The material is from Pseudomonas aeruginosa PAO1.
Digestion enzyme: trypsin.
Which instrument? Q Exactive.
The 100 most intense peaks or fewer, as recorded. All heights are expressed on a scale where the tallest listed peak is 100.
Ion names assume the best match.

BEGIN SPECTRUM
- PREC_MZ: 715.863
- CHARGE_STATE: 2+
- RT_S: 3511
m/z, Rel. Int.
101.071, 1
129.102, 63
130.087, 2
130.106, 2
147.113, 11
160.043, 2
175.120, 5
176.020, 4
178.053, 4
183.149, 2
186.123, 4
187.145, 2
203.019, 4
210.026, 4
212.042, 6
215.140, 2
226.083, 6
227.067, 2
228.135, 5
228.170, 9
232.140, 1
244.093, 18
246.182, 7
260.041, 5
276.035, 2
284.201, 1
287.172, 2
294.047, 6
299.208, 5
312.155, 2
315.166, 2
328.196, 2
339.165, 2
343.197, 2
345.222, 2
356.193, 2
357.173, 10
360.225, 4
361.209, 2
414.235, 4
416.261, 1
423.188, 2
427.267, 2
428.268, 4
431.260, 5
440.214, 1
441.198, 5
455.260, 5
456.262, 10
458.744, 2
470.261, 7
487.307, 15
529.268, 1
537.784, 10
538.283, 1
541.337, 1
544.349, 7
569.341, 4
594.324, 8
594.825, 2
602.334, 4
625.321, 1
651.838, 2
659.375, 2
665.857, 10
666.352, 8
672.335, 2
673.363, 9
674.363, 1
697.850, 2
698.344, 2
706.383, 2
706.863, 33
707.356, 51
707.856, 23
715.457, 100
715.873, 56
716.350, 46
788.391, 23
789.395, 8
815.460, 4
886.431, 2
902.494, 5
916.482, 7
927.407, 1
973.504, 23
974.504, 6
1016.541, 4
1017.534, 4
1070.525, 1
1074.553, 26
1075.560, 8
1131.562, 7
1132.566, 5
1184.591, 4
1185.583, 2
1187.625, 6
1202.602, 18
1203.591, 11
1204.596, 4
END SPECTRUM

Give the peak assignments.
  101.071 a1
  175.120 y1
  186.123 internal GK
  187.145 internal IT-CO
  215.140 internal IT
  226.083 b2-H2O
  227.067 b2-NH3
  232.140 y2
  244.093 b2
  287.172 internal TGK
  315.166 internal KDA
  328.196 y3-NH3
  339.165 b3-H2O
  345.222 y3
  357.173 b3
  416.261 y4
  440.214 b4-H2O
  441.198 b4-NH3
  458.744 y9(2+)
  487.307 y5
  529.268 y11-NH3(2+)
  537.784 y11(2+)
  538.283 y11(2+) 13C
  594.324 y12(2+)
  594.825 y12(2+) 13C
  602.334 y6
  625.321 b6-H2O
  651.838 y13(2+)
  673.363 y7
  674.363 y7 13C
  706.863 p-H2O(2+)
  707.356 p-NH3(2+)
  707.856 p-NH3(2+) 13C
  788.391 y8
  789.395 y8 13C
  916.482 y9
  927.407 b9-NH3
  973.504 y10
  974.504 y10 13C
  1074.553 y11
  1075.560 y11 13C
  1187.625 y12

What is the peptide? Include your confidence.
QDITGKDADAALGR, very strong
Looks chimeric with: VKADNSGVDLANVK, 2+, precursor 715.39. Ions: y1 147.113, b2 228.170, y2 246.182, b3 299.208, y3 360.225, b4 414.235, y4 431.260, y5 544.349, y6 659.375, b7 672.335, y8 815.460, b9 886.431, y9 902.494, y10 1016.541, y11 1131.562, b12 1184.591, y12 1202.602